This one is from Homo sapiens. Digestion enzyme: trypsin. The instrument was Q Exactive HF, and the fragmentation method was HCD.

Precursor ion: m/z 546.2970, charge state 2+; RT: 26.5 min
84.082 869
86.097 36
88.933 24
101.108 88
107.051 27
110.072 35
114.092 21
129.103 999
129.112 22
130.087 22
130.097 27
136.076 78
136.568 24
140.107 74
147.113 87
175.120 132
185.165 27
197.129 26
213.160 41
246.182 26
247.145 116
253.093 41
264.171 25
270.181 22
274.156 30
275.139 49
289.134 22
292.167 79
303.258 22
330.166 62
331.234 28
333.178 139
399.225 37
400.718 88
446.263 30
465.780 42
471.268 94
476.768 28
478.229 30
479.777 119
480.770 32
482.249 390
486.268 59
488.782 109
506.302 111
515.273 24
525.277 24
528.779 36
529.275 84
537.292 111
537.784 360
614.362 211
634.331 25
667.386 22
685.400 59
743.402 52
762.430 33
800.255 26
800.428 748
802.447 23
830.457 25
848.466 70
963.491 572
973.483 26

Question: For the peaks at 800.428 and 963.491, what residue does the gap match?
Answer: Observed difference: 163.063. Matching residue: tyrosine (Y). Residue mass: 163.063.

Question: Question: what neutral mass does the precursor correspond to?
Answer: With 1.00728 as the proton mass, (m/z − 1.00728) × 2 = 1090.579 Da.

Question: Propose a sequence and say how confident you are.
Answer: KYGEKRPVD
Chance of being right: 0.99

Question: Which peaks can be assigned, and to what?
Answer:
- y3, 330.166
- y4, 486.268
- y5, 614.362
- y6, 743.402
- y7, 800.428
- y7²⁺, 400.718
- y8, 963.491
- y8²⁺, 482.249
- b2, 292.167
- b4, 478.229
- b6, 762.430
- b8²⁺, 479.777
- b2-H2O, 274.156
- b2-NH3, 275.139
- b8-NH3²⁺, 471.268
- a1, 101.108
- a2, 264.171
- parent-H2O²⁺, 537.292
- parent-NH3²⁺, 537.784
- internal PV, 197.129
- Imm-K-NH3, 84.082
- Imm-R, 129.112
- Imm-Y, 136.076